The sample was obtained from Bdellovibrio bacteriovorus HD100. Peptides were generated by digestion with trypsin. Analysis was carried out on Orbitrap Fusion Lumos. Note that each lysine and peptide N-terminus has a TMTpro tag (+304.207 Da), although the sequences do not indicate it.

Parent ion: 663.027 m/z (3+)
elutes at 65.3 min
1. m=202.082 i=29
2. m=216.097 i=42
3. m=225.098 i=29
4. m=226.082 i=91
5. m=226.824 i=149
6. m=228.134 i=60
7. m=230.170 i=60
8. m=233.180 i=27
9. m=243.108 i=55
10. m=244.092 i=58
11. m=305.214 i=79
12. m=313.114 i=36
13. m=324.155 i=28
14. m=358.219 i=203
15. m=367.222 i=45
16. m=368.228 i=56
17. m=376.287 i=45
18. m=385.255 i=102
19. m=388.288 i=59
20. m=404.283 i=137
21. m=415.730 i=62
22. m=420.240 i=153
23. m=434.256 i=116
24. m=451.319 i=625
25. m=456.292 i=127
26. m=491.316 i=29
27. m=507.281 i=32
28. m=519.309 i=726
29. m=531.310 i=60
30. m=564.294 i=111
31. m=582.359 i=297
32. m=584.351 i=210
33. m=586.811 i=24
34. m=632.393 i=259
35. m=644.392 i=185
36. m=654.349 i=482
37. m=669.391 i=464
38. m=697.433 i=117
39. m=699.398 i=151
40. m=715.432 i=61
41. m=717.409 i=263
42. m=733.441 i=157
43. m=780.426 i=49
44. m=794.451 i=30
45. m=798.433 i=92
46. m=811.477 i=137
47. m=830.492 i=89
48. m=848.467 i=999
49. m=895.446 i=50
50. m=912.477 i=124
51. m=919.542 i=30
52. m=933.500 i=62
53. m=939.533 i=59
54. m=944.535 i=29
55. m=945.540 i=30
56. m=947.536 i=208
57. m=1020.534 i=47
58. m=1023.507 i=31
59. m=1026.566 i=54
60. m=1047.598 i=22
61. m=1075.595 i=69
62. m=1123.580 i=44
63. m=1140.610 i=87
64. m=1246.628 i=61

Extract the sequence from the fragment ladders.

The precursor ion (m/z 663.027, charge 3+) has a neutral mass of 1986.059 Da.

The y ladder begins at 19.018 (water plus a proton) and is read from the C-terminus:
y1 451.319: +432.301 = K(+304.21)
y2 582.359: +131.040 = M
y3 669.391: +87.032 = S
y4 798.433: +129.042 = E
y5 912.477: +114.044 = N
MH+ - last y ion: 1074.59 = a gap of unknown composition

From a start of one proton (1.007), the b ions read from the N-terminal end:
b1 404.283: +403.276 = V with the terminal +304.21
b2 519.309: +115.026 = D
b3 632.393: +113.084 = L/I
b4 733.441: +101.048 = T
b5 848.467: +115.026 = D
b6 947.536: +99.069 = V
b7 1075.595: +128.059 = Q

So the match is VDLTDVQNESMK, and its mass works out to 1986.059 Da. Caveat: nothing in these steps tells L from I.

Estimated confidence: confident, 99%
Interpreted peaks:
internal-NE-CO 216.097
internal-NE-H2O 226.082
internal-VQ 228.134
internal-QN 243.108
internal-NE 244.092
whole tag 305.214
a1 376.287
b1 404.283
y1 451.319
a2 491.316
b2 519.309
y2 582.359
b3 632.393
y3 669.391
b4-H2O 715.432
b4 733.441
y4-H2O 780.426
y4 798.433
b5 848.467
y5-NH3 895.446
y5 912.477
a6 919.542
b6 947.536
y6-NH3 1023.507
a7 1047.598
b7 1075.595